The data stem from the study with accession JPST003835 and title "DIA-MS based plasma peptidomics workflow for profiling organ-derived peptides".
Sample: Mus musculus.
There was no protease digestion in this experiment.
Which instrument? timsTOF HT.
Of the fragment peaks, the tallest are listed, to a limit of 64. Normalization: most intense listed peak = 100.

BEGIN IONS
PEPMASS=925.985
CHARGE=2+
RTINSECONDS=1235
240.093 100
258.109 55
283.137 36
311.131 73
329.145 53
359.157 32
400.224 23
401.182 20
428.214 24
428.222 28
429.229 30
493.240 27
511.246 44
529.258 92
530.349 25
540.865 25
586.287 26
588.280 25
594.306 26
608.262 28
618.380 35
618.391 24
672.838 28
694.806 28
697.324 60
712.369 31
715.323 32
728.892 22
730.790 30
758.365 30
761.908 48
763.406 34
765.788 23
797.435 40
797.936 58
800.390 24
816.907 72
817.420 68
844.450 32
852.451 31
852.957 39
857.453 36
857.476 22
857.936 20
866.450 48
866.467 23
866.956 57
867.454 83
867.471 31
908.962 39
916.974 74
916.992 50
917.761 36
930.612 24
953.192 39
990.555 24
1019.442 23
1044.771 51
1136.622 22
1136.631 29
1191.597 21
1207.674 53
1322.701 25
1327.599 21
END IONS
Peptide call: EQAVTDAAMTSKTLGKVT
Confidence in the match: confident
Modified residues: none | Cleavages seen: 9 of 17 | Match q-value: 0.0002 | Protein: Microtubule-associated protein 2 (Map2, P20357) | Residues: 502-519 | Protein's organism: Mus musculus | Residues the ladder does not order: E1-Q2, A8-K12, T13-K16
Peak annotations:
m/z 618.380: y6
m/z 1136.631: y11
m/z 1207.674: y12
m/z 1322.701: y13
m/z 712.369: y14++
m/z 761.908: y15++
m/z 797.435: y16++
m/z 258.109: b2
m/z 329.145: b3
m/z 428.214: b4
m/z 529.258: b5
m/z 715.323: b7
m/z 816.907: b16++
m/z 866.450: b17++
m/z 852.451: y17-H2O++
m/z 852.957: y17-NH3++
m/z 240.093: b2-H2O
m/z 311.131: b3-H2O
m/z 511.246: b5-H2O
m/z 697.324: b7-H2O
m/z 857.453: b17-H2O++
m/z 857.936: b17-NH3++
m/z 916.974: parent-H2O++
m/z 359.157: int. TDAA
m/z 797.936: y16++ M+1
m/z 866.956: b17++ M+1
m/z 867.454: b17++ M+2